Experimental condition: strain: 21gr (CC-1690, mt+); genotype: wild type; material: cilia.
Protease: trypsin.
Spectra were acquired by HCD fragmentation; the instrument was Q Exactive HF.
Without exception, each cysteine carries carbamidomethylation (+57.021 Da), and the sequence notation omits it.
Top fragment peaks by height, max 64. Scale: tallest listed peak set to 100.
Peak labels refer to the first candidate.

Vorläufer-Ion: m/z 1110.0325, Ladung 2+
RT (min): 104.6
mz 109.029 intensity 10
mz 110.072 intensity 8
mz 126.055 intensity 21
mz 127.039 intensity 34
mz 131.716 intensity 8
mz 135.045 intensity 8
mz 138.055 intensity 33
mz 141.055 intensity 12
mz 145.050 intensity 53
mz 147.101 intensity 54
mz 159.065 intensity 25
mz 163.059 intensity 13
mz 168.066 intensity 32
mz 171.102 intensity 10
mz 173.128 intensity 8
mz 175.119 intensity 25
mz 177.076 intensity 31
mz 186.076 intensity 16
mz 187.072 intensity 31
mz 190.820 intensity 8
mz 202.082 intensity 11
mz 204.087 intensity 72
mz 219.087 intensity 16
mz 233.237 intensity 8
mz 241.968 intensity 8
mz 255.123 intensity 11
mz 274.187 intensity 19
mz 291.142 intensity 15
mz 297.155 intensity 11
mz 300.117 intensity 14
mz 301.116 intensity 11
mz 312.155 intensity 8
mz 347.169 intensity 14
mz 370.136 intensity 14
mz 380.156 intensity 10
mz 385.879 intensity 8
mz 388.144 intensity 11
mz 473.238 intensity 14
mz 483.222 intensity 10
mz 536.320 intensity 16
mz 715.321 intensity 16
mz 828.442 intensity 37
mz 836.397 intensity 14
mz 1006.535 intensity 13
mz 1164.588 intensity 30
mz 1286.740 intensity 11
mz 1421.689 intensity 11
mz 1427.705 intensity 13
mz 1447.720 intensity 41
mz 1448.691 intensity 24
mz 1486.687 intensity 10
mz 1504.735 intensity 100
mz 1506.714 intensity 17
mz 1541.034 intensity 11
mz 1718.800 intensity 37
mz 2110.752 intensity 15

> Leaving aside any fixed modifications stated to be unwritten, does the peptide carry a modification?
No, there is none to report.

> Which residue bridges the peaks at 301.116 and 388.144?
Gap: 87.028 | Match: serine (S) | Residue mass: 87.032

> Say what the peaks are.
y1 at 175.119, b2 at 187.072, y2 at 274.187, b3 at 301.116, b4-H2O at 370.136, b4 at 388.144, b5-H2O at 483.222, y4 at 536.320, b7 at 715.321, y8 at 1006.535, y10 at 1164.588, y13 at 1447.720, y14 at 1504.735

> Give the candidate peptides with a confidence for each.
GENSIDVGPADSAEQNVYVVR
Certainty: almost certain, 99%

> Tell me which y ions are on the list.
y1, y2, y4, y8, y10, y13 and y14.

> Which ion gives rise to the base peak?
m/z 1504.735 corresponds to y14, i.e. the last 14 residues (GPADSAEQNVYVVR), charge 1+.

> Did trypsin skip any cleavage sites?
The peptide contains none.